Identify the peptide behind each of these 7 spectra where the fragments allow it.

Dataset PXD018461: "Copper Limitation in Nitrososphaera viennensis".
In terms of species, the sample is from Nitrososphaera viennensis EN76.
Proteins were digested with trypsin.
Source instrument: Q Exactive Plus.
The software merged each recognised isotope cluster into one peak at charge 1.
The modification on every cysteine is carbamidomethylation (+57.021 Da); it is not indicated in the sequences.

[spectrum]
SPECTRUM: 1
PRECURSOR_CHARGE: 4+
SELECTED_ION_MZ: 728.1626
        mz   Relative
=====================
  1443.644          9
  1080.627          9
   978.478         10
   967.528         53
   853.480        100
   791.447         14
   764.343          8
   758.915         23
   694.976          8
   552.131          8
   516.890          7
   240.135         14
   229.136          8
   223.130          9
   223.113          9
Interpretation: EKLESYIEKSPVLVTLLNPYIGYLK, 0.60
Fragment matches: [(853.480, "y7"), (967.528, "y8"), (758.915, "b13^2"), (240.135, "b2-18"), (1080.627, "y9")]

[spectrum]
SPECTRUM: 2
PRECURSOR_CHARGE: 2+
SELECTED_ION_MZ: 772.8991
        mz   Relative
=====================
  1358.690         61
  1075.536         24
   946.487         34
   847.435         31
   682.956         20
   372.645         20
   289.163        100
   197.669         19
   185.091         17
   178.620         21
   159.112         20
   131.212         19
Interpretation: VSPSVEVVEKSDNR, 0.90
Modified residues: none | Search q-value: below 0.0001
Fragment matches: [(289.163, "y2"), (1358.690, "y12"), (946.487, "y8"), (847.435, "y7"), (1075.536, "y9"), (159.112, "a2"), (185.091, "int. SP")]

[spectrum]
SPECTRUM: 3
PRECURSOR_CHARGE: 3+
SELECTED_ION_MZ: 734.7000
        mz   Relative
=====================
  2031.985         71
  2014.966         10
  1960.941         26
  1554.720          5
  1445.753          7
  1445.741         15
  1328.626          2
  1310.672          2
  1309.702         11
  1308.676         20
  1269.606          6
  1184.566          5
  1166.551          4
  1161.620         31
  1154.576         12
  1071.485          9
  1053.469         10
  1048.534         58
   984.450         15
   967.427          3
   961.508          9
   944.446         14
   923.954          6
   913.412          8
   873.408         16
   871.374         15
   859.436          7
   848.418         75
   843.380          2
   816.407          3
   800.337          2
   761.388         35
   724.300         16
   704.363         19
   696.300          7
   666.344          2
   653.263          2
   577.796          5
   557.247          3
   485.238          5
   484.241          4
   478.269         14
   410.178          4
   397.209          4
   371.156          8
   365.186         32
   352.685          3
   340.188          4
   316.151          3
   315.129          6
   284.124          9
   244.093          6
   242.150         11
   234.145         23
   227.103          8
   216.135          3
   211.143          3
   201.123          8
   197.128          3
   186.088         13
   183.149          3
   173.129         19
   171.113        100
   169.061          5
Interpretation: AVANESNAHFISISGPEIMSK, 0.99
Modified residues: none | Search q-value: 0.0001
Fragment matches: [(171.113, "b2"), (848.418, "y8"), (2031.985, "y19"), (1048.534, "y10"), (761.388, "y7"), (365.186, "y3"), (1161.620, "y11"), (1960.941, "y18"), (234.145, "y2"), (1308.676, "y12"), (704.363, "y6"), (173.129, "int. IS-28"), (1445.741, "y13"), (478.269, "y4"), (186.088, "int. AN"), (242.150, "b3"), (2014.966, "y19-17"), (961.508, "y9"), (284.124, "int. GPE"), (371.156, "int. SGPE"), (201.123, "int. IS"), (227.103, "int. PE"), (859.436, "y16^2"), (244.093, "int. NE"), (315.129, "int. ANE"), (923.954, "y17^2"), (485.238, "b5"), (340.188, "int. PEI"), (397.209, "int. GPEI"), (410.178, "int. SNAH"), (216.135, "y2-18"), (352.685, "y6^2")]

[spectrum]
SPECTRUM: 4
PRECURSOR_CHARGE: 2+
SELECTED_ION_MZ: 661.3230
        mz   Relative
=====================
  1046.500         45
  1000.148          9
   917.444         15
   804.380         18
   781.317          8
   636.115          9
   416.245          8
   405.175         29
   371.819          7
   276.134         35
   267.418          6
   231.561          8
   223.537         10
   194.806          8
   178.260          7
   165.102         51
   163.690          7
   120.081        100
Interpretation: FQEIQAEETAR, 0.90
Modified residues: none | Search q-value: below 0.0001
Fragment matches: [(120.081, "imm F"), (1046.500, "y9"), (276.134, "b2"), (405.175, "b3"), (804.380, "y7")]

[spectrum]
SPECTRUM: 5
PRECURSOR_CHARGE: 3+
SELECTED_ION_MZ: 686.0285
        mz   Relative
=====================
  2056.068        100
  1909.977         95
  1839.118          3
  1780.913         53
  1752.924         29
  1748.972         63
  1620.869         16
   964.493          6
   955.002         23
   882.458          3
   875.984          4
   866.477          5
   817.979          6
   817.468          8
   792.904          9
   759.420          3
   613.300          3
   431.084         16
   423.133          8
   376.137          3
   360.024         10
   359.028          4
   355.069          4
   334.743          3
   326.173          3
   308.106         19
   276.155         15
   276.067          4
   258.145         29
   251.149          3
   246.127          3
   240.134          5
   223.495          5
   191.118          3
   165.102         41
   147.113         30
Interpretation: FCDVTLRPLRYYPVEK, 0.90
Modified residues: only the fixed ones | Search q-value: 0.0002
Fragment matches: [(2056.068, "precursor"), (1909.977, "b15"), (1748.972, "y14"), (1780.913, "b14"), (147.113, "y1"), (258.145, "y2-18"), (1752.924, "a14"), (955.002, "y15^2"), (308.106, "b2"), (276.155, "y2"), (792.904, "b12^2"), (817.468, "y13^2"), (423.133, "b3"), (866.477, "y14-17^2"), (276.067, "int. CD"), (759.420, "y12-17^2"), (882.458, "b14-17^2"), (326.173, "int. PVE")]

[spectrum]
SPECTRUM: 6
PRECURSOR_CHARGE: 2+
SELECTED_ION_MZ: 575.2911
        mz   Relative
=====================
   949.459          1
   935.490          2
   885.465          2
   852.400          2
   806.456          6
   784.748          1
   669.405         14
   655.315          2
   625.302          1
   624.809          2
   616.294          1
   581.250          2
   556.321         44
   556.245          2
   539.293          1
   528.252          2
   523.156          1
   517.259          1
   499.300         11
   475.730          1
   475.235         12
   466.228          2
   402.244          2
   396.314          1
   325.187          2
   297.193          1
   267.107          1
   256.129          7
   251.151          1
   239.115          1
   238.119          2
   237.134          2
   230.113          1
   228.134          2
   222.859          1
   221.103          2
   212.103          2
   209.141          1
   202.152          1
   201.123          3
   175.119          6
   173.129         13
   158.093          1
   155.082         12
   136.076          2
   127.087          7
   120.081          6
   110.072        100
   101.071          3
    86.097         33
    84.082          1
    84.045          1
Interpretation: SLPGTLM[Oxidation]GMAR, 0.70; or SLPGTLMGM[Oxidation]AR, 0.20
Fragment matches (best match): [(86.097, "imm L/I"), (173.129, "a2"), (475.235, "y9^2"), (256.129, "int. PGT"), (175.119, "y1"), (201.123, "b2"), (581.250, "y5"), (852.400, "y8"), (885.465, "y9-64"), (466.228, "y9-18^2"), (238.119, "int. PGT-18"), (949.459, "y9"), (158.093, "y1-17")]

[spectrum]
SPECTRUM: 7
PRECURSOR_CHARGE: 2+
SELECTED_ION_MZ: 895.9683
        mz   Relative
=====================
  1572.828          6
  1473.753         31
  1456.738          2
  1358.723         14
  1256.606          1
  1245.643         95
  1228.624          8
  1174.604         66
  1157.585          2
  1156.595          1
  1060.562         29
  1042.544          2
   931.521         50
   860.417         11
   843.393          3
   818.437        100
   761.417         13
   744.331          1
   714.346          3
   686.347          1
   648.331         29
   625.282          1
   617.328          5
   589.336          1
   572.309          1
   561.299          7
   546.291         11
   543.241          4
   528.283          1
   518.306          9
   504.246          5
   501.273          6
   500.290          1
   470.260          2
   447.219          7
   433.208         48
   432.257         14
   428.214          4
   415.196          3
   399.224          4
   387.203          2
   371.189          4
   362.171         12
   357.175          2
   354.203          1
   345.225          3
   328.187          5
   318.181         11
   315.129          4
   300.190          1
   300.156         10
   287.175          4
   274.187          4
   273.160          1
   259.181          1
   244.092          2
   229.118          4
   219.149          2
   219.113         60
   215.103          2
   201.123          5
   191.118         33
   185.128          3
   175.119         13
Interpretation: AFVDIANEIGLSESAVR, 0.99
Modified residues: none | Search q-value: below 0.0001
Fragment matches: [(818.437, "y8"), (1245.643, "y12"), (1174.604, "y11"), (219.113, "b2"), (931.521, "y9"), (433.208, "b4"), (191.118, "a2"), (1473.753, "y14"), (648.331, "y6"), (1060.562, "y10"), (1358.723, "y13"), (432.257, "y4"), (761.417, "y7"), (175.119, "y1"), (362.171, "int. FVD"), (546.291, "b5"), (318.181, "b3"), (860.417, "b8"), (300.156, "int. DIA"), (1228.624, "y12-17"), (561.299, "y5"), (1572.828, "y15"), (201.123, "int. LS"), (328.187, "int. VDI"), (617.328, "b6"), (428.214, "int. IANE"), (399.224, "int. VDIA"), (315.129, "int. ANE"), (274.187, "y2"), (229.118, "int. DI"), (843.393, "b8-17"), (714.346, "b7-17"), (415.196, "b4-18"), (345.225, "y3"), (185.128, "int. IA"), (215.103, "int. VD"), (1456.738, "y14-17"), (1157.585, "y11-17"), (244.092, "int. NE"), (1042.544, "y10-18"), (357.175, "int. NEI"), (1156.595, "y11-18"), (528.283, "b5-18"), (589.336, "a6")]